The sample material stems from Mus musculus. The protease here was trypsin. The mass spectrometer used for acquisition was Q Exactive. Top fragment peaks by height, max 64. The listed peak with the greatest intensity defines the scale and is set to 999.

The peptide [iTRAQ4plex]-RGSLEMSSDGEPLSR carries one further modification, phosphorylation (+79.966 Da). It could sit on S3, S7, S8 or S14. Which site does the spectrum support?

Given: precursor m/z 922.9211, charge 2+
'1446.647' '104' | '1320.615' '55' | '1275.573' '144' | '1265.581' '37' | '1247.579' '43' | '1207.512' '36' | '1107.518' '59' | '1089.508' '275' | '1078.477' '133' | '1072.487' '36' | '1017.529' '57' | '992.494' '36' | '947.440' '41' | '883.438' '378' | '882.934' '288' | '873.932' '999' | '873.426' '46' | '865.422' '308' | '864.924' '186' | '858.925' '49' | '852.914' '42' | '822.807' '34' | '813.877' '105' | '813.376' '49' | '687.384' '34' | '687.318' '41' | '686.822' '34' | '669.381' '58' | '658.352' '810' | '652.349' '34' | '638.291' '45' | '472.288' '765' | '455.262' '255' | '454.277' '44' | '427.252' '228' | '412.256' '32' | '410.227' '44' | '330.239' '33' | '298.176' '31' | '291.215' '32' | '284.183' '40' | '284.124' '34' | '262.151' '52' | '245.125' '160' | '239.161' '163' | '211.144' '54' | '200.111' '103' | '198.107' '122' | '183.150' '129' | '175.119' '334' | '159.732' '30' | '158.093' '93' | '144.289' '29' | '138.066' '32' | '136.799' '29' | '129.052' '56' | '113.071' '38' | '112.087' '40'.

A fit to y9 at 947.440, y10 at 1078.477 and y12 at 1320.615 is obtained with S3 and not with S7. Ion(s) y9 at 947.440, y10 at 1078.477 and y12 at 1320.615: match for S3, no match for S8. The observation of y4 at 472.288, y6 at 658.352 and y10 at 1078.477 is consistent with S3 and inconsistent with S14. The answer is S3, corresponding to [iTRAQ4plex]-RGS[Phospho]LEMSSDGEPLSR.

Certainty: 0.99
Marked peaks: 873.932 parent-H3PO4(2+), 658.352 y6, 472.288 y4, 175.119 y1, 1089.508 b9-H3PO4, 455.262 y4-NH3, 427.252 b3-H3PO4, 245.125 y2-NH3, 1275.573 b11-H3PO4, 1078.477 y10, 183.150 int(PL-CO), 1446.647 y14-H3PO4, 158.093 y1-NH3, 669.381 b5-H3PO4, 1320.615 y12, 211.144 int(PL), 262.151 y2, 638.291 b11-H3PO4(2+), 454.277 y4-H2O, 947.440 y9, 687.318 b12-H3PO4(2+) isotope, 112.087 immonium R-NH3, 1207.512 y11, 284.124 int(GEP), 686.822 b12-H3PO4(2+), 330.239 a2, 298.176 int(PLS)